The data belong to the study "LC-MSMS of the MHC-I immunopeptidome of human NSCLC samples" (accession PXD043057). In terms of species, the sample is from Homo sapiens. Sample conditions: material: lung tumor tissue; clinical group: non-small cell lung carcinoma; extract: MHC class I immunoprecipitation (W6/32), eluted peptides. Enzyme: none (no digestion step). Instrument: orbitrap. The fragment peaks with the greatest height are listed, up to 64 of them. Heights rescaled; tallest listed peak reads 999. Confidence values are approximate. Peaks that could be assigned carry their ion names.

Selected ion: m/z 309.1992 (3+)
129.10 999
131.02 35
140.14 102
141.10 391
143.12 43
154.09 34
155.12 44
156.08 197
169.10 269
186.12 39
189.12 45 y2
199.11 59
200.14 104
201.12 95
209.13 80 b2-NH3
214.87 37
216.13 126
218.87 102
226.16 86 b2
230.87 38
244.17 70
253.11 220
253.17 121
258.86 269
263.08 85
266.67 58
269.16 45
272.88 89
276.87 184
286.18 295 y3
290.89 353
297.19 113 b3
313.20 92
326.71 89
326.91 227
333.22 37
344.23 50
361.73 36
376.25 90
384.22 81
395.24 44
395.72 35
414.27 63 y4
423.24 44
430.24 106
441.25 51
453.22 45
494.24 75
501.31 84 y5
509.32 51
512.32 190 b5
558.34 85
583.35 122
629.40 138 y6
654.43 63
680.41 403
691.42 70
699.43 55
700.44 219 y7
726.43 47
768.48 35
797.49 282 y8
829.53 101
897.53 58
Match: KPAKSKPAV (near certain, 99%)
Monoisotopic mass: 924.5757 Da | Matched intensity: 20% | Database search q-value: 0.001 | Protein match: Disks large-associated protein 4 (DLGAP4, Q9Y2H0) | Organism: Homo sapiens | Stretches of unproven order: A8-V9